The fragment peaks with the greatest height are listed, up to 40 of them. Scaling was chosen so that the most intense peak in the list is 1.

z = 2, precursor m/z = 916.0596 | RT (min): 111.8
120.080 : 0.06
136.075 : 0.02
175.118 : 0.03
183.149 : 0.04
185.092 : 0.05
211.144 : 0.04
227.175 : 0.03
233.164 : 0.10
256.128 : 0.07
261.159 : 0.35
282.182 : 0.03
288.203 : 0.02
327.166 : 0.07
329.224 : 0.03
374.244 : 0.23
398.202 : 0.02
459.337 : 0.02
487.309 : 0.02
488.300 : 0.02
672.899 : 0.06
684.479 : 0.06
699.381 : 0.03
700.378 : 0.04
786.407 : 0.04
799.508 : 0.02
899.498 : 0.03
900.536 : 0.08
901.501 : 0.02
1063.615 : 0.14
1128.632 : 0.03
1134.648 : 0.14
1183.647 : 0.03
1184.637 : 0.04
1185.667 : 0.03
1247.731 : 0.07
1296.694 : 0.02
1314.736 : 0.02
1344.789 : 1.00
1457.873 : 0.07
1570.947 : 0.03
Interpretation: FLLLPLAYTDLLAVLR (confidence 99%)
Mass error: +1.5 ppm; Share of listed intensity explained: 81%; Backbone bonds with an ion: 11 of 15; Protein's organism: Toxoplasma gondii; Order not shown by the fragments: F1-L2, L11-V14
Peak labels: 1344.79 [y12] | 261.16 [b2] | 374.24 [b3] | 1063.62 [y9] | 1134.65 [y10] | 233.16 [a2] | 900.54 [y8] | 1247.73 [y11] | 1457.87 [y13] | 672.90 [y12 2+] | 120.08 [imm(F)] | 684.48 [y6] | 183.15 [internal-LP-CO] | 211.14 [internal-LP] | 282.18 [internal-PLA] | 175.12 [y1] | 1570.95 [y14] | 227.18 [internal-LL] | 799.51 [y7] | 136.08 [imm(Y)] | 288.20 [y2]

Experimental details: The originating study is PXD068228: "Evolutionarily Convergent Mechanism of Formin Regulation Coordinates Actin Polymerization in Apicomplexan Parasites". This sample is of Toxoplasma gondii ME49 origin. Conditions of this sample: strain: ME49; extract: in-gel tryptic digest. Enzyme used for proteolysis: trypsin. The mass spectrometer was Orbitrap Eclipse.